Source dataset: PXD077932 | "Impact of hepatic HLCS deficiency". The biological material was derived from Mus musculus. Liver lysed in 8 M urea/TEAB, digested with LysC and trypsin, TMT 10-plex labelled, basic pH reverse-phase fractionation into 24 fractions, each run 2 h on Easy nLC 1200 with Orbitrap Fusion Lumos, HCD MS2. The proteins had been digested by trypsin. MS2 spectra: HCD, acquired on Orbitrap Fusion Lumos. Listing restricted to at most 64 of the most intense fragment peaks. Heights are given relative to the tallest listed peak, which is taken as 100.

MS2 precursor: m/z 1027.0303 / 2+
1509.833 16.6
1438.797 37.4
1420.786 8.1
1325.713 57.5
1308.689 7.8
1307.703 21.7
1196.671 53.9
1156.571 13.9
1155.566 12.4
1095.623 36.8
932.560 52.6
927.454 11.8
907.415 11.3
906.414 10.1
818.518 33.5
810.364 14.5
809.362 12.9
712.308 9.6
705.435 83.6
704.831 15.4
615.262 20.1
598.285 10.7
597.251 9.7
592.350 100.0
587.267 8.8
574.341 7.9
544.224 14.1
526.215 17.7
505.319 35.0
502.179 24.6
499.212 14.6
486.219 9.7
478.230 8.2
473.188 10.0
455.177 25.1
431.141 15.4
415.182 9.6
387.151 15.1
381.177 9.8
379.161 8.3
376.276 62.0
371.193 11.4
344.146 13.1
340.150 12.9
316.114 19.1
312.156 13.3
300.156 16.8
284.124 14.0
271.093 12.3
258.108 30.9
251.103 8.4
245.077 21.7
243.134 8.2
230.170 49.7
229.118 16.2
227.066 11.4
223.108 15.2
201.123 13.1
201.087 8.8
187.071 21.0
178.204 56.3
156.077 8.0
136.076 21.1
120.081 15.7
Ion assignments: y_1 376.276 | y_2 505.319 | y_3 592.350 | y_4 705.435 | y_5 818.518 | y_6 932.560 | y_7 1095.623 | y_8 1196.671 | y_9 1325.713 | y_10 1438.797 | y_11 1509.833 | b_2 245.077 | b_4 473.188 | b_5 544.224 | b_6 615.262 | y_3-18 574.341 | y_9-18 1307.703 | y_9-17 1308.689 | y_10-18 1420.786 | b_2-18 227.066 | b_3-18 340.150 | b_4-18 455.177 | b_5-18 526.215 | b_6-18 597.251 | a_6 587.267 | int(DA) 187.071 | int(LS) 201.123 | int(DI) 229.118 | int(IE) 243.134 | int(DAA) 258.108 | int(IDA) 300.156 | int(DID) 344.146 | int(IDAA) 371.193 | int(TYN) 379.161 | int(DIDA) 415.182 | imm. Y 136.076 | intact tag 230.170
Ranking:
1. EDIDAAIETYNLLSEK[+229.1629] | 0.99
Modifications: a TMT 6/10/11-plex tag on K16 | Chemical formula: C87[13C]4H146N19[15N]O33 | Monoisotopic mass: 2052.0466 Da | Mass error: -0.3 ppm | Matched intensity: 72% | From protein: Ribonucleoside-diphosphate reductase large subunit (Rrm1, P07742) | Organism: Mus musculus